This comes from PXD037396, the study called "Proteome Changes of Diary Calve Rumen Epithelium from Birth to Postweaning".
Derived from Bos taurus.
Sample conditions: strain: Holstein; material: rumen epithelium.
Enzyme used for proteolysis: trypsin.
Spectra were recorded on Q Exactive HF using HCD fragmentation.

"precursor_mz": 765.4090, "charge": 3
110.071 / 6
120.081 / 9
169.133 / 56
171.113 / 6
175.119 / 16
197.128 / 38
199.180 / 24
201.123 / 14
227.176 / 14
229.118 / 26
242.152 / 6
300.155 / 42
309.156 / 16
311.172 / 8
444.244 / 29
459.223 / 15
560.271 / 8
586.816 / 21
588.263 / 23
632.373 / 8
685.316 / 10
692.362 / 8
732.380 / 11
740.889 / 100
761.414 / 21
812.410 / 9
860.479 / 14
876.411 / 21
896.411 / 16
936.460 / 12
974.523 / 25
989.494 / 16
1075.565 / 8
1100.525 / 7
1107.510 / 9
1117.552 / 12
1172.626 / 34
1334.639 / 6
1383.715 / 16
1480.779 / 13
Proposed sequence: ILPVFDEPPNPTNVEESLKR
Certainty: almost certain
Monoisotopic mass: 2293.1954 Da
Error: +4.2 ppm
Cleavages seen: 11 of 19
Taxon: Bos taurus
Residues whose order the peaks leave open: P3-V4, F5-E7, P9-N10, E16-K19
Assignments: 120.081 is immonium F, 169.133 is int PV-CO, 175.119 is y1, 197.128 is int PV, 199.180 is a2, 201.123 is int SL, 227.176 is b2, 229.118 is int VE, 309.156 is int PPN, 459.223 is int PVFD, 586.816 is y10++, 588.263 is int PVFDE, 632.373 is y5, 685.316 is int PVFDEP, 692.362 is y12++, 732.380 is y13-NH3++, 740.889 is y13++, 761.414 is y6, 860.479 is y7, 936.460 is y16++, 974.523 is y8, 1075.565 is y9, 1172.626 is y10, 1383.715 is y12, 1480.779 is y13